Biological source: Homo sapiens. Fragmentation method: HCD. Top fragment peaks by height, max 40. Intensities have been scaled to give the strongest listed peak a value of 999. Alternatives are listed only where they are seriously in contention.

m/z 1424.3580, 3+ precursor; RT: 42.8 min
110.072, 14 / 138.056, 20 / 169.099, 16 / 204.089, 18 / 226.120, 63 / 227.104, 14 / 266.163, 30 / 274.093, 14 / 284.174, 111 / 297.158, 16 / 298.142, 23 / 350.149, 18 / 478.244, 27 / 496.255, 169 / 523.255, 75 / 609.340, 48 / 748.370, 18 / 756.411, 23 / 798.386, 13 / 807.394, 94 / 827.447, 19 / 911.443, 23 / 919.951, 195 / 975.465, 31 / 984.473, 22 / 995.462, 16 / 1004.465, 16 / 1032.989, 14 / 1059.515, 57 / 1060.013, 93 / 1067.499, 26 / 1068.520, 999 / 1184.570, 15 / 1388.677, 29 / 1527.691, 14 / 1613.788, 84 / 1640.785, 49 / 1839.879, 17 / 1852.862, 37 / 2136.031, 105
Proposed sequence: [+42.0106]-VLVHKHYGPRLKC[+57.0215]C[+57.0215]C[+57.0215]GKAPEPQPQGFDNQAFLPDHK (fairly high, 90%)
Mods: acetylation on the N-terminus, carbamidomethylation on C13, carbamidomethylation on C14 and carbamidomethylation on C15 | Protein's organism: Homo sapiens | Observed mass: 4270.052 Da | Order not shown by the fragments: V1-K17, A18-P19, P21-Q22, P23-Q24, G25-F26, D27-Q29, P33-D34, H35-K36
Assignments: {"H immonium": 110.072, "AP internal": 169.099, "PQ internal": 226.120, "PE internal": 227.104, "y2-H2O+": 266.163, "y2+": 284.174, "APE internal": 298.142, "PDH internal": 350.149, "y4-H2O+": 478.244, "y4+": 496.255, "y5+": 609.340, "y6+": 756.411, "y14-H2O++": 798.386, "y14++": 807.394, "y7+": 827.447, "y16-NH3++": 911.443, "y16++": 919.951, "y17-H2O++": 975.465, "y17++": 984.473, "y19-H2O++": 1059.515, "y19-NH3++": 1060.013, "y19++": 1068.520, "y10+": 1184.570, "y12+": 1388.677, "y14+": 1613.788, "y19+": 2136.031}